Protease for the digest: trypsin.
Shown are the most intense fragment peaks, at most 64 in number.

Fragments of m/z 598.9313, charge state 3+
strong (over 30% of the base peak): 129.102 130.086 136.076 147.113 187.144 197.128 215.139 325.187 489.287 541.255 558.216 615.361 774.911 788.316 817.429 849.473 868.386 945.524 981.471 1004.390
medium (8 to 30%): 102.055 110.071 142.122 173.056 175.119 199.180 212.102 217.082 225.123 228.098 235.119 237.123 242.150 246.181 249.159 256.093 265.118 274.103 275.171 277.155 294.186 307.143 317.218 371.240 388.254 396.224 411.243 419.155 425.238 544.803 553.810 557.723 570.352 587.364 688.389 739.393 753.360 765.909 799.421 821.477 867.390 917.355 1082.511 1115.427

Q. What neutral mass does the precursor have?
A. From (m/z − 1.00728) × 3 we get 1793.772 Da.

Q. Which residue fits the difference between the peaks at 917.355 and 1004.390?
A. That is a gap of 87.035, so it matches serine (S) (residue mass 87.032).

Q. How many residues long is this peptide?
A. Length: 15 residues.

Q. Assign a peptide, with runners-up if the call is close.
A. DGTYLLQSESC[Carbamidomethyl]PHC[Carbamidomethyl]K
Reliability: 99%
Other candidates: n/a

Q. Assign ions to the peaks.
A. 147.113 = y1 +K, 307.143 = y2 +C[Carbamidomethyl], 541.255 = y4 +PH, 788.316 = y6 +SC[Carbamidomethyl], 917.355 = y7 +E, 1004.390 = y8 +S, 173.056 = b2 +DG, 274.103 = b3 +T, 129.102 = y1-H2O, 130.086 = y1-NH3, 1115.427 = y9-NH3, 557.723 = y9-H2O^2, 558.216 = y9-NH3^2, 256.093 = b3-H2O, 419.155 = b4-H2O, 102.055 = E immonium, 110.071 = H immonium, 136.076 = Y immonium

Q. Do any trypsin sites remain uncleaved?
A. It has none.

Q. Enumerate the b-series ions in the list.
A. b2 and b3.

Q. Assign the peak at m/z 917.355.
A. The peak at m/z 917.355 belongs to y7, i.e. the last 7 residues (ESCPHCK), charge 1+.